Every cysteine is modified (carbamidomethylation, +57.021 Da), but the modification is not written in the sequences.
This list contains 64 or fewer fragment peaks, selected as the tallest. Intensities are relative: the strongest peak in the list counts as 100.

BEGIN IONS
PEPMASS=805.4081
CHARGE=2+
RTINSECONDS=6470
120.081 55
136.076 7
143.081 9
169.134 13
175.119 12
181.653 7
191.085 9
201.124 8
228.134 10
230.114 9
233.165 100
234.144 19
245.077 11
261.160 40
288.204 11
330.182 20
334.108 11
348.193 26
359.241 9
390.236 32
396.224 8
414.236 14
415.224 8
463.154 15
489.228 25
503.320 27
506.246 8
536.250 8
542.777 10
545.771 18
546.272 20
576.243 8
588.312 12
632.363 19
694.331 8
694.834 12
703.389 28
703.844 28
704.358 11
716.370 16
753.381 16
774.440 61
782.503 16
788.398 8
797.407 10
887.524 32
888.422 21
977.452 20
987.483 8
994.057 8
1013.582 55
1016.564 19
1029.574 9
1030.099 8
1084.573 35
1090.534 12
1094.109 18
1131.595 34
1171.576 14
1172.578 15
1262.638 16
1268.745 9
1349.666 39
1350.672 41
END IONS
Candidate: FLSMDEIAAEIGVSK - near certain
Intensity explained: 51% | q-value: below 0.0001 | Species: Mycobacterium tuberculosis | Neutral mass: 1608.802 Da | Residues the ladder does not order: F1-L2, G12-V13, S14-K15
Marked peaks: y2 +SK at 234.14, y4 +GV at 390.24, y5 +I at 503.32, y6 +E at 632.36, y8 +AA at 774.44, y9 +I at 887.52, y10 +E at 1016.56, y11 +D at 1131.60, y12 +M at 1262.64, y13 +S at 1349.67, b2 +FL at 261.16, b3 +S at 348.19, b3-H2O at 330.18, a2 at 233.17, AA internal at 143.08, LS internal at 201.12, DE internal at 245.08, SMD internal at 334.11, SMDE internal at 463.15, imm(F) at 120.08, y13 M+1 at 1350.67
Looks chimeric with: SAAIAIAPGPFVIDIR [z=2] - y1 at 175.12, b3 at 230.11, y2 at 288.20, b5 at 414.24, y9 at 1013.58, y12 at 1268.75

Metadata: The sample under study is from Mycobacterium tuberculosis H37Rv. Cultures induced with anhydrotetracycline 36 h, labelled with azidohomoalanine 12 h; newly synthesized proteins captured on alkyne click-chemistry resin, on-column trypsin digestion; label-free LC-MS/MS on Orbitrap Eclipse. Digestion was done with trypsin. Instrument used: Orbitrap Eclipse.